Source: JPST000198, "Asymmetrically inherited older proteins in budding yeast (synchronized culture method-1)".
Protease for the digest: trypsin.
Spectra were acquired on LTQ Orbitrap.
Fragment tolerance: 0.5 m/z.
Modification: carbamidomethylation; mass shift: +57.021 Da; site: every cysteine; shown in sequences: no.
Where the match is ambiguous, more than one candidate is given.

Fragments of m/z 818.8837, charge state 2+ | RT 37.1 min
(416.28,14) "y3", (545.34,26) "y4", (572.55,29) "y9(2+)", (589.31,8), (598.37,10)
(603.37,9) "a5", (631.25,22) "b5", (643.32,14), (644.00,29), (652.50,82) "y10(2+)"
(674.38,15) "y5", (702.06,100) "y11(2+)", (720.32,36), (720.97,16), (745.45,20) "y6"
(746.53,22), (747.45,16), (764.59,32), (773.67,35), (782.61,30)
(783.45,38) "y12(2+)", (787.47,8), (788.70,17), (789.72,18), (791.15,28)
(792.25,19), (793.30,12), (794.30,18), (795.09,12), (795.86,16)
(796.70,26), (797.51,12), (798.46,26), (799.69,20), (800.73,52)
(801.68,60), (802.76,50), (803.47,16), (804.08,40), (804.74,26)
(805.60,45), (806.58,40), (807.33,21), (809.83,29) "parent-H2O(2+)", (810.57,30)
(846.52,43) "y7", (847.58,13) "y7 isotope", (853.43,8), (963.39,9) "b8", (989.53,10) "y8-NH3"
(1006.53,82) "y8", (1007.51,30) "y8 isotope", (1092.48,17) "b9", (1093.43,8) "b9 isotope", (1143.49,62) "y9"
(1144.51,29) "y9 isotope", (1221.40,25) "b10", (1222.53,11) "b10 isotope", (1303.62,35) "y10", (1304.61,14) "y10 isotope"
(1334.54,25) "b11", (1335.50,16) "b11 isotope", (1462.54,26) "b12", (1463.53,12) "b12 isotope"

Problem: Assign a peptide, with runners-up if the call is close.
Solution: {"AYVCHCTAEEIKR": 0.99}